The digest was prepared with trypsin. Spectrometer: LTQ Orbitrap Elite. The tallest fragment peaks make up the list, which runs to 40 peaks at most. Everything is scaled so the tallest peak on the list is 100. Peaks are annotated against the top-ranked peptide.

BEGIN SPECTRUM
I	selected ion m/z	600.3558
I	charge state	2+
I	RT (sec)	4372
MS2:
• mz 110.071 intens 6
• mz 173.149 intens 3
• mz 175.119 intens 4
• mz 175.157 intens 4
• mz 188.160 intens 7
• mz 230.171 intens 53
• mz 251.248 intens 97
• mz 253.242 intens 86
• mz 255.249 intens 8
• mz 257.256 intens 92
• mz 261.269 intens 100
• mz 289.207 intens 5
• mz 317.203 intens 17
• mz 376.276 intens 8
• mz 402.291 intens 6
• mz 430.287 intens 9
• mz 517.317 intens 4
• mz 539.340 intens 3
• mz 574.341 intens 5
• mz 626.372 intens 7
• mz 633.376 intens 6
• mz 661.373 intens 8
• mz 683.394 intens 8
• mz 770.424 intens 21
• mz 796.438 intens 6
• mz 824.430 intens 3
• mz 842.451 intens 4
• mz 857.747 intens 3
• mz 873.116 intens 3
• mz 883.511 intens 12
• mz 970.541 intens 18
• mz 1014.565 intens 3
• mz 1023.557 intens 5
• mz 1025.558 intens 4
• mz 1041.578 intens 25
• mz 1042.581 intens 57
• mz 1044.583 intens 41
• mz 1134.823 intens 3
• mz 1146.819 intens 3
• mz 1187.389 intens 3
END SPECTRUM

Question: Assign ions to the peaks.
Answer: 376.276 = y1+ +K(tmt) | 539.340 = y2+ +Y | 626.372 = y3+ +S | 683.394 = y4+ +G | 770.424 = y5+ +S | 883.511 = y6+ +L | 317.203 = b1+ +(tmt)-S | 430.287 = b2+ +L | 517.317 = b3+ +S | 574.341 = b4+ +G | 661.373 = b5+ +S | 824.430 = b6+ +Y | 289.207 = a1+ | 402.291 = a2+ | 633.376 = a5+ | 796.438 = a6+ | 230.171 = tag ion

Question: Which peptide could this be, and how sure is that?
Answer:
  (tmt)-SLSGSYK(tmt) [99%]

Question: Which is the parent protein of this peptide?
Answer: Mannose-1-phosphate guanylyltransferase (MGAL_10B027712, A0A8B6DB59), residues 840 to 846.

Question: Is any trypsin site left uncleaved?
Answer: Missed cleavages: none.

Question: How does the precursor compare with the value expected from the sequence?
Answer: The expected m/z is 600.3554, making the error +0.6 ppm.